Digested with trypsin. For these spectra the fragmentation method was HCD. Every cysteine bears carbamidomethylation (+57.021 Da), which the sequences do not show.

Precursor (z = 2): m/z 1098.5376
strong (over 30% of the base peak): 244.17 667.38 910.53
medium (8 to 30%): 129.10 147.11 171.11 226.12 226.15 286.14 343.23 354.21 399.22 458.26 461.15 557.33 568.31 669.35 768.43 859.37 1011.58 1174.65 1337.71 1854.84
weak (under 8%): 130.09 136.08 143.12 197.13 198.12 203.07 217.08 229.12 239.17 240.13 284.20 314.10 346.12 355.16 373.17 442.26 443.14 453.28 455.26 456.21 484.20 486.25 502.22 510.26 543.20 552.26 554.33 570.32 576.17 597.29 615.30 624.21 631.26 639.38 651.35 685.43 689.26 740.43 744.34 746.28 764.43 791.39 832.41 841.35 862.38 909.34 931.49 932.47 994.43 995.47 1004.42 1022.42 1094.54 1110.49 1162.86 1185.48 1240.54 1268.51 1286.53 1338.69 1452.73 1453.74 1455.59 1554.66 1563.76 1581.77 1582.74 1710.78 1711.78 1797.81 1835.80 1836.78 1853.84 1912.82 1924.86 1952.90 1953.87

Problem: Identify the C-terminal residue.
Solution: K, that is, lysine.

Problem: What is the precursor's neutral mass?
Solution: Take the m/z, subtract 1.00728, multiply what remains by 2, and you get 2195.061 Da.

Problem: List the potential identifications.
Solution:
1. LGLDSEEDYYTPQKVDVPK [99%]

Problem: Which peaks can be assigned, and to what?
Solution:
- y1 +K, 147.11
- y2 +P, 244.17
- y3 +V, 343.23
- y4 +D, 458.26
- y5 +V, 557.33
- y6 +K, 685.43
- y8 +PQ, 910.53
- y9 +T, 1011.58
- y10 +Y, 1174.65
- y11 +Y, 1337.71
- y11(2+), 669.35
- y12 +D, 1452.73
- y13 +E, 1581.77
- y13(2+), 791.39
- b2 +LG, 171.11
- b3 +L, 284.20
- b4 +D, 399.22
- b5 +S, 486.25
- b6 +E, 615.30
- b7 +E, 744.34
- b8 +D, 859.37
- b9 +Y, 1022.42
- b10 +Y, 1185.48
- b11 +T, 1286.53
- b16, 1853.84
- b17 +V, 1952.90
- y1-H2O, 129.10
- y1-NH3, 130.09
- y2-H2O, 226.15
- y13-H2O, 1563.76
- b6-H2O, 597.29
- b8-H2O, 841.35
- b9-H2O, 1004.42
- b11-H2O, 1268.51
- a2, 143.12
- a9, 994.43
- int. VP, 197.13
- int. PQ-CO, 198.12
- int. DS, 203.07
- int. SE, 217.08
- int. PQ, 226.12
- int. LD, 229.12
- int. GLD, 286.14
- int. SEE, 346.12
- int. PQK, 354.21
- int. GLDS, 373.17
- int. KVDV, 442.26
- int. PQKV, 453.28
- int. TPQK, 455.26
- int. DSEE, 461.15
- int. DYYT, 543.20
- int. PQKVD, 568.31
- int. PQKVDV, 667.38
- imm(Y), 136.08
- y12 isotope, 1453.74
- b16 isotope, 1854.84